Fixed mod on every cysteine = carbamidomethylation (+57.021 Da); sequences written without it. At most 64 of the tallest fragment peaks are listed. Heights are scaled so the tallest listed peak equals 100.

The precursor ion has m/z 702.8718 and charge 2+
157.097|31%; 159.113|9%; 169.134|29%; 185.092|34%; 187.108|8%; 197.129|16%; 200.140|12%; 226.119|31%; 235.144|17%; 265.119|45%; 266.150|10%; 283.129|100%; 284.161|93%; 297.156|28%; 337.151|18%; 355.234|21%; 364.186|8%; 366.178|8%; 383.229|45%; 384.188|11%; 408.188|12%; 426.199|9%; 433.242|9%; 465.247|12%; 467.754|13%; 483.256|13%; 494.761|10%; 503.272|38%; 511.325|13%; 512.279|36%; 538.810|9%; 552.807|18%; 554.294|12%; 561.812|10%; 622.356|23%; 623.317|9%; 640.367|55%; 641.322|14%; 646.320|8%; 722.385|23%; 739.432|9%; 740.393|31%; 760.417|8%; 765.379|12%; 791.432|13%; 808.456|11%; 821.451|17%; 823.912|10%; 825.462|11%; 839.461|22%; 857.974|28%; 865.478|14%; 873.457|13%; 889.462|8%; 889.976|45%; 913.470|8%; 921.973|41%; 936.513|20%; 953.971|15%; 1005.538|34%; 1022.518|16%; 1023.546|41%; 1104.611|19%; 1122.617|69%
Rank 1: SPVVKEPQASVYT
Certainty: very strong, 99%
Molecular formula: C63H101N15O21
Calculated monoisotopic mass: 1403.7296 Da
Mass error: -0.4 ppm
Cleavages seen: 9 of 12
Observed mass: 1403.729 Da
Identified fragments:
157.097 → a2
159.113 → int(SV-CO)
169.134 → int(PV-CO)
185.092 → b2
187.108 → int(SV)
197.129 → int(PV)
226.119 → int(PQ)
265.119 → y2-H2O
266.150 → b3-H2O
283.129 → y2
284.161 → b3
297.156 → int(PQA)
355.234 → a4
364.186 → y3-H2O
383.229 → b4
384.188 → int(PQAS)
426.199 → int(EPQA)
433.242 → b8^2
483.256 → int(KEPQ)
503.272 → b10-H2O^2
511.325 → b5
512.279 → b10^2
552.807 → b11-H2O^2
561.812 → b11^2
622.356 → b6-H2O
640.367 → b6
646.320 → int(PQASVY)
765.379 → y7
865.478 → b8
936.513 → b9
1005.538 → b10-H2O
1022.518 → y9
1023.546 → b10
1104.611 → b11-H2O
1122.617 → b11

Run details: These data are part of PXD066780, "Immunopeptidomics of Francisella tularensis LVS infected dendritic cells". The study identifies MHC class II peptides from Francisella tularensis presented by mouse bone marrow-derived dendritic cells infected with the LVS strain or its dsbA deletion mutant, with lipopolysaccharide-stimulated uninfected cells as controls. It also compares the proteomes of in vitro cultured LVS and LVS dsbA mutant bacteria by label-free quantitation. No protease was added before measurement. Data were collected on Q Exactive.